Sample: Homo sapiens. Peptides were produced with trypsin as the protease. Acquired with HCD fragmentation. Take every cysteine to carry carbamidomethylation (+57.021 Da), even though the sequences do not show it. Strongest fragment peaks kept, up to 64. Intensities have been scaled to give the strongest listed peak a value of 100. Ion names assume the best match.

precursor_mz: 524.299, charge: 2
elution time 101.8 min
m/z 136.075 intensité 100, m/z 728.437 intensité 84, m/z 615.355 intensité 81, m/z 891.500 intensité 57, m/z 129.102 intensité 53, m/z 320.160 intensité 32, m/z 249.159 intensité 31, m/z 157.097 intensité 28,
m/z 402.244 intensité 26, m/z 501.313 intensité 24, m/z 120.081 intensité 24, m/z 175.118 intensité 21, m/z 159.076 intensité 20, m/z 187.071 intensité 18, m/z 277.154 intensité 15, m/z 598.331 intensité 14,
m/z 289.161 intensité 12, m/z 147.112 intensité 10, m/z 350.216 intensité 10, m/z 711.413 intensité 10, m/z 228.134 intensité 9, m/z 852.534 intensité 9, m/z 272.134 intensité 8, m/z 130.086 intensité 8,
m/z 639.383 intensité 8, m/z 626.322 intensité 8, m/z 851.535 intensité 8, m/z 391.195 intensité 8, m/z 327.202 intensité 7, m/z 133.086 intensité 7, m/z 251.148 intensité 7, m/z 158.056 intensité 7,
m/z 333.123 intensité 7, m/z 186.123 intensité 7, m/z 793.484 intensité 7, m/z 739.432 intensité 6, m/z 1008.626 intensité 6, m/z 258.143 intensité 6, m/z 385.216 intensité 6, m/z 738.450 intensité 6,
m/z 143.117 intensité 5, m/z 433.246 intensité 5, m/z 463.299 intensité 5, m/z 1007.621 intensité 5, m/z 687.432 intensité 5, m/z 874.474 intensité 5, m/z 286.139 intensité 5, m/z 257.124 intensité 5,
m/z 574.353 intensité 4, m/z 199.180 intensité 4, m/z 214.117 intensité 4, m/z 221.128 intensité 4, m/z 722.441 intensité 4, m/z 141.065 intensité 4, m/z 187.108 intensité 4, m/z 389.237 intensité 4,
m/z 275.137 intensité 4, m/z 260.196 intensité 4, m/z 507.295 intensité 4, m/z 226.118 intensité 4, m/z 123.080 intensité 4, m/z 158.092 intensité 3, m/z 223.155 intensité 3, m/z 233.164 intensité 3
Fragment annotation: y1 (175.118); y2 (289.161); y3 (402.244); y4 (501.313); y5 (615.355); y6 (728.437); y7 (891.500); b1 (157.097); b2 (320.160); b3 (433.246); y1-NH3 (158.092); y2-NH3 (272.134); y3-NH3 (385.216); y5-NH3 (598.331); y6-NH3 (711.413); y7-NH3 (874.474); a1 (129.102); internal-NV-CO (186.123); internal-NV (214.117); internal-LN (228.134); internal-YL-CO (249.159); internal-YL (277.154); internal-LNV (327.202); internal-YLN (391.195); imm. Y (136.075)
Matches:
* (+43.01)-LYLNVLNR [secure, 99%]
Formula: C47H78N14O13
Theoretical neutral mass: 1046.5873 Da
Organism: Homo sapiens